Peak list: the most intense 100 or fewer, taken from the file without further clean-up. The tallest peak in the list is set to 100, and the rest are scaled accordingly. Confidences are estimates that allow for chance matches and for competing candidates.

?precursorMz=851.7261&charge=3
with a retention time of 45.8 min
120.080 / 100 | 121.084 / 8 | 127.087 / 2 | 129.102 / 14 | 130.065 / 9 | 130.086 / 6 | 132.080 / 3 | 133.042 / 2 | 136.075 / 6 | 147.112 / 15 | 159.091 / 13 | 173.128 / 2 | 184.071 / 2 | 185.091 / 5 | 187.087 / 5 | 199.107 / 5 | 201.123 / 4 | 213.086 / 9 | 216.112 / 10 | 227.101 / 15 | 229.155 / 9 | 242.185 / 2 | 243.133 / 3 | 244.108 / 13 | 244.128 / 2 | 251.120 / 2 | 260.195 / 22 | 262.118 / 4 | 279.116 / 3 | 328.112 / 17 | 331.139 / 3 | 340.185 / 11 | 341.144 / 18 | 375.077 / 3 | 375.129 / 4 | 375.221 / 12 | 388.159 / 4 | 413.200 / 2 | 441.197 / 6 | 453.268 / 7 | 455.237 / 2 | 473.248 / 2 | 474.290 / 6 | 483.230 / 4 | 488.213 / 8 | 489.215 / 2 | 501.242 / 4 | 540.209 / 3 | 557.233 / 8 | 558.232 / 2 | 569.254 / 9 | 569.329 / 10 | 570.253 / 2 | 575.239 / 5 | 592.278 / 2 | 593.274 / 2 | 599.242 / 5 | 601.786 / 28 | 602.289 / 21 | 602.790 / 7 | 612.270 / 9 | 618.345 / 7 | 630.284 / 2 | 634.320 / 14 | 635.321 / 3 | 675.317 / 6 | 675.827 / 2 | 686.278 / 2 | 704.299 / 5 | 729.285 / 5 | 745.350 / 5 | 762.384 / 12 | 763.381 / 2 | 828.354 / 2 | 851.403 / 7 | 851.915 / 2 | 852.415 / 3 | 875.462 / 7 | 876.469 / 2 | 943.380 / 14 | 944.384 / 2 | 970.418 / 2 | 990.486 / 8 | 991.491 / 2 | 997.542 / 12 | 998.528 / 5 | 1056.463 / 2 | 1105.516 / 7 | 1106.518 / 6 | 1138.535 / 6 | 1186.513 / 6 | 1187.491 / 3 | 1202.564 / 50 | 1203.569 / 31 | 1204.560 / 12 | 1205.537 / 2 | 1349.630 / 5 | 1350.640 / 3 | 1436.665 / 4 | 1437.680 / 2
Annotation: 147.112 = y1, 260.195 = y2, 375.221 = y3, 474.290 = y4, 634.320 = y5, 762.384 = y6, 875.462 = y7, 990.486 = y8, 1105.516 = y9, 1202.564 = y10, 601.786 = y10 2+, 1349.630 = y11, 675.317 = y11 2+, 1436.665 = y12, 244.108 = b2, 388.159 = b4, 501.242 = b5, 630.284 = b6, 970.418 = b9, 129.102 = y1-H2O, 130.086 = y1-NH3, 242.185 = y2-H2O, 745.350 = y6-NH3, 593.274 = y10-NH3 2+, 483.230 = b5-H2O, 612.270 = b6-H2O, 1186.513 = b11-H2O, 1187.491 = b11-NH3, 216.112 = a2, 473.248 = a5, 602.289 = a6, 173.128 = int(SI-CO), 185.091 = int(PD-CO), 199.107 = int(EP-CO), 201.123 = int(SI), 213.086 = int(PD), 227.101 = int(EP), 243.133 = int(IE), 262.118 = int(NF), 328.112 = int(PDD), 331.139 = int(WGS), 340.185 = int(IEP), 341.144 = int(PEN), 375.129 = int(C[+57.0215]VD), 441.197 = int(PDDL), 488.213 = int(PENF), 569.254 = int(PDDLQ), 575.239 = int(PENFS), 729.285 = int(PDDLQC[+57.0215]), 120.080 = Imm-F, 133.042 = Imm-C(cam), 159.091 = Imm-W, 121.084 = Imm-F M+1, 489.215 = int(PENF) M+1, 570.253 = int(PDDLQ) M+1, 635.321 = y5 M+1, 763.381 = y6 M+1, 876.469 = y7 M+1, 991.491 = y8 M+1, 1106.518 = y9 M+1, 1203.569 = y10 M+1, 1350.640 = y11 M+1, 1437.680 = y12 M+1
Possible identities:
- GWGSIEPENFSFPDDLQC[+57.0215]VDLK - very strong
Share of listed intensity explained: 78%
Source protein: Kallikrein-1 (KLK1, P06870)
Order taken from the database: G1-W2, G3-S4, P7-N9

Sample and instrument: Species: Homo sapiens. Spectra were acquired by HCD fragmentation.